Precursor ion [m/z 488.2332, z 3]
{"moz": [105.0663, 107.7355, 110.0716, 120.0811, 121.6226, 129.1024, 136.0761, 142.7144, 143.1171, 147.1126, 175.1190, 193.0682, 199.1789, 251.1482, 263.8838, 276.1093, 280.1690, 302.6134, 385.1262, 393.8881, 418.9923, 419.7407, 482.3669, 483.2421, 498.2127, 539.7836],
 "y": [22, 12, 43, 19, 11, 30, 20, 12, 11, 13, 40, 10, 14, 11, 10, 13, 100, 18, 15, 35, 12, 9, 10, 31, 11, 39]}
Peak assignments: y4²⁺ = 280.1690, immonium H = 110.0716, y1 = 175.1190, y9²⁺ = 539.7836, y8²⁺ = 483.2421, immonium F = 120.0811, b3 = 385.1262, b4 = 498.2127, HL internal = 251.1482, b3²⁺ = 193.0682
What it could be:
1. SC[Carbamidomethyl]HLFSGDLRDR, probability 90%
Modified residues: carbamidomethylation on C2; Formula: C60H95N21O20S; Monoisotopic mass: 1461.6783 Da; From protein: Oxidoreductase (ASPBRDRAFT_176417, A0A1L9UMG6); Species: Aspergillus brasiliensis; Neutral mass: 1461.678 Da

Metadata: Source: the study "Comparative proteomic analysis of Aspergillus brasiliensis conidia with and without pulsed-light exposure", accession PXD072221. In terms of species, the sample is from Aspergillus brasiliensis CBS 101740. The sample: strain: CBS 101740; material: conidia; treatment: pulsed light; dose: 1.24 J/cm2. Protease used: trypsin. The measurements were made on Q Exactive HF.